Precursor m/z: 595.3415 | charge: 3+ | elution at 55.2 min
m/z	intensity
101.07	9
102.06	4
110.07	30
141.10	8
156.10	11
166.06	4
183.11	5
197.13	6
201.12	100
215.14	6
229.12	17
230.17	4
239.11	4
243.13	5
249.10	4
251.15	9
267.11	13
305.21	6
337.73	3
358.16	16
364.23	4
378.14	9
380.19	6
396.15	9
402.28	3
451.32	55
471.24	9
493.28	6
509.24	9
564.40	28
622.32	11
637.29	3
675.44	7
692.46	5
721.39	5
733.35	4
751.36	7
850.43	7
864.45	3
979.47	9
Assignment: DIEIIHEELQLK[TMTpro]
Estimated confidence: very high, 99%
Modifications: a TMTpro tag on K12
Chemical formula: C74[13C]7H135N17[15N]2O25
Monoisotopic mass: 1783.0052 Da
Error: -1.4 ppm
Explained intensity: 84%
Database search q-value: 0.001
Protein match: Obg-like ATPase 1 (OLA1, Q9NTK5)
Position in protein: 144-155
Species: Homo sapiens
Precursor neutral mass: 1783.003 Da
Stretches of unproven order: D1-I2, I5-H6
Fragment ions:
451.32  y(1)
564.40  y(2)
692.46  y(3)
229.12  b(2)
358.16  b(3)
471.24  b(4)
721.39  b(6)
850.43  b(7)
979.47  b(8)
675.44  y(3)-NH3
201.12  a(2)
215.14  int IE-CO
239.11  int HE-CO
243.13  int IE
249.10  int HE-H2O
251.15  int IH
267.11  int HE
364.23  int IIH
378.14  int HEE-H2O
380.19  int IHE
396.15  int HEE
493.28  int EIIH
509.24  int IHEE
101.07  immonium Q
102.06  immonium E
110.07  immonium H
305.21  intact tag

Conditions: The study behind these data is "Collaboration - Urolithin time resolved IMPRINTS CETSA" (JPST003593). The biological material was derived from Homo sapiens. Experimental condition: strain: HEK293; material: cells; fraction: 2. Enzymatic digestion was performed using trypsin. Run on Q Exactive, fragmented with HCD.